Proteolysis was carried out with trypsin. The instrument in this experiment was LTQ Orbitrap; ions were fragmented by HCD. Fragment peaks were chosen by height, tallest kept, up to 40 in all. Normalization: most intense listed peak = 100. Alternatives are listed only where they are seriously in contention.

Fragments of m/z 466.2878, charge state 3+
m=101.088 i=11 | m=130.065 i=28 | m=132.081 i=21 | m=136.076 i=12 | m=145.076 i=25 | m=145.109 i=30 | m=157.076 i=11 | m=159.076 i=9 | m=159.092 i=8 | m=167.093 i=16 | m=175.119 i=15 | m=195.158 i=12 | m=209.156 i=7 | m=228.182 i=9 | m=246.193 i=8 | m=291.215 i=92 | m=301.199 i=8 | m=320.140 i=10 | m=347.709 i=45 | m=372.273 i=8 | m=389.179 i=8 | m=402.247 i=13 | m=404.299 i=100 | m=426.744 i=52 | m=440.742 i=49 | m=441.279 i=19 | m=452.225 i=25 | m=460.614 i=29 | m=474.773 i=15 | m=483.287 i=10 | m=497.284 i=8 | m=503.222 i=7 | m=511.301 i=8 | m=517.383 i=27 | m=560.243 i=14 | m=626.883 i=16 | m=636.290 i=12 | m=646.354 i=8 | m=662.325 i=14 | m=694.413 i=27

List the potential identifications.
1. [iTRAQ4plex]-K[iTRAQ4plex]YNE[Carbamidomethyl]LLK[iTRAQ4plex]	0.90

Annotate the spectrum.
404.299: y2, 291.215: y1, 440.742: b4^2, 347.709: b3^2, 145.109: intact tag, 460.614: precursor-17^3, 694.413: b3, 517.383: y3, 136.076: imm. Y, 497.284: b5^2, 209.156: b1^2

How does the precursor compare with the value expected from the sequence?
Referenced to the computed m/z of 466.2890, the error is -2.5 ppm.

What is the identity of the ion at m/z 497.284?
Peak m/z 497.284 -> b5^2: the first 5 residues (KYNEL), charge 2+.

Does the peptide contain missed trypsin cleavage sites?
1 missed, following K1.